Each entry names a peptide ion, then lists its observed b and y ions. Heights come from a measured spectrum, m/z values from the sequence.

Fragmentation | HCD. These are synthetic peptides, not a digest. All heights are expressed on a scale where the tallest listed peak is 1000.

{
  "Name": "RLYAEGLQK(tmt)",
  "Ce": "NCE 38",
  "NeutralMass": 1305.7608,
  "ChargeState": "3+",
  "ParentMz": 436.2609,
  "peak_mz": [270.192, 376.276, 433.256, 504.334, 633.336, 674.440, 690.357, 803.441],
  "h": [60, 1000, 140, 680, 280, 30, 850, 60],
  "label": ["b_2", "y_1", "b_3", "y_2", "b_5", "y_4", "b_6", "b_7"]
}

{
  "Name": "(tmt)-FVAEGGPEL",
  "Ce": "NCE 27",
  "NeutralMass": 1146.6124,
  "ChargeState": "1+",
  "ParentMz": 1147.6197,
  "peak_mz": [358.197, 377.239, 415.219, 472.240, 476.307, 547.344, 601.283, 672.320, 676.387, 733.408, 771.388, 790.430, 887.482, 1016.525],
  "h": [80, 310, 30, 30, 600, 530, 30, 60, 1000, 470, 70, 800, 30, 400],
  "label": ["y_3", "b_1", "y_4", "y_5", "b_2", "b_3", "y_6", "y_7", "b_4", "b_5", "y_8", "b_6", "b_7", "b_8"]
}

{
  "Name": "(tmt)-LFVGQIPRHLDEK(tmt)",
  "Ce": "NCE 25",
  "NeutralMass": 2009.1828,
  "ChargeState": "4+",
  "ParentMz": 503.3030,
  "peak_mz": [343.254, 367.218, 375.219, 376.276, 412.914, 426.594, 455.600, 464.289, 474.607, 490.323, 505.318, 513.798, 545.645, 562.325, 570.858, 589.391, 618.867, 620.345, 639.388, 646.413, 682.896, 695.930, 711.407, 774.471, 887.555],
  "h": [20, 30, 110, 50, 20, 20, 20, 30, 70, 160, 100, 10, 40, 1000, 20, 130, 140, 100, 170, 80, 60, 10, 110, 290, 30],
  "label": ["b_1", "y_4++", "y_7+++", "y_1", "y_8+++", "b_9+++", "y_9+++", "b_10+++", "y_10+++", "b_2", "y_2", "y_6++", "b_12+++", "y_7++", "b_8++", "b_3", "y_8++", "y_3", "b_9++", "b_4", "y_9++", "b_10++", "y_10++", "b_5", "b_6"]
}